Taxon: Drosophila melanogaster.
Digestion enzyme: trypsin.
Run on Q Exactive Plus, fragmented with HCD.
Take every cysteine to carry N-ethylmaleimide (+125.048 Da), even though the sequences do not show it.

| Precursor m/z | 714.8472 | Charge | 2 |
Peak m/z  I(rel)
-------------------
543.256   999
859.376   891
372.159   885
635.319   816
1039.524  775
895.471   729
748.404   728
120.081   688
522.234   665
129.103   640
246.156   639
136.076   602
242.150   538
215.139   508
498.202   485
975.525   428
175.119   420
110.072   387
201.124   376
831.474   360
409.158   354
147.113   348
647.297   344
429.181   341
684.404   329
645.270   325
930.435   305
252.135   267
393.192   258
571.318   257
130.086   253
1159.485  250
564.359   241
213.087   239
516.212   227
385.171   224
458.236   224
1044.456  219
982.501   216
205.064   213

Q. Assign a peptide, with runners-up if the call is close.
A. ELM(ox)GSFLLEM(ox)AR, 99%

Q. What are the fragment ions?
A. 120.08 immonium F, 175.12 y1, 205.06 internal M(ox)G, 215.14 a2, 246.16 y2, 372.16 b3-H2O, 393.19 y3, 429.18 b4-H2O, 458.24 y4-CH4SO, 516.21 b5-H2O, 522.23 y4, 571.32 y5-CH4SO, 635.32 y5, 684.40 y6-CH4SO, 748.40 y6, 831.47 y7-CH4SO, 895.47 y7, 975.53 y9-CH4SO, 982.50 y8, 1039.52 y9